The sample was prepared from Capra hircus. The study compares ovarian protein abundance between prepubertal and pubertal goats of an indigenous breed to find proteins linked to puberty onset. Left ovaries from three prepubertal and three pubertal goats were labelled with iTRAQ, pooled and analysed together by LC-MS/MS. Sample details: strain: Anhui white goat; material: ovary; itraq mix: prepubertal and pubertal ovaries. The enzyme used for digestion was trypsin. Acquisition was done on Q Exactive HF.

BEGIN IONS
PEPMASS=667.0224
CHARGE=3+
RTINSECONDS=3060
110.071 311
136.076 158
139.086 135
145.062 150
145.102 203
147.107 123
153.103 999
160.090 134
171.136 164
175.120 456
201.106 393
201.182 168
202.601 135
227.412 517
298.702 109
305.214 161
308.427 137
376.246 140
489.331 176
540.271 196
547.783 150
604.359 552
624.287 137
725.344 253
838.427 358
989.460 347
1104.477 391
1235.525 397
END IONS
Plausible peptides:
#1 (itraq8)-ALDVGSGSGILTAC(cam)FAR | fairly confident
Modifications: an iTRAQ 8-plex tag on the N-terminus and carbamidomethylation on C14 | Elemental formula: C79[13C]7H143N24[15N]O27S | Monoisotopic mass: 1998.0511 Da | Error: -2.9 ppm | Cleavages seen: 7 of 16 | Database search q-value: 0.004 | Measured neutral mass: 1998.045 Da
Fragment matches:
175.12 y1+
305.21 tag ion
376.25 b1+
489.33 b2+
604.36 b3+
624.29 y5+
725.34 y6+
838.43 y7+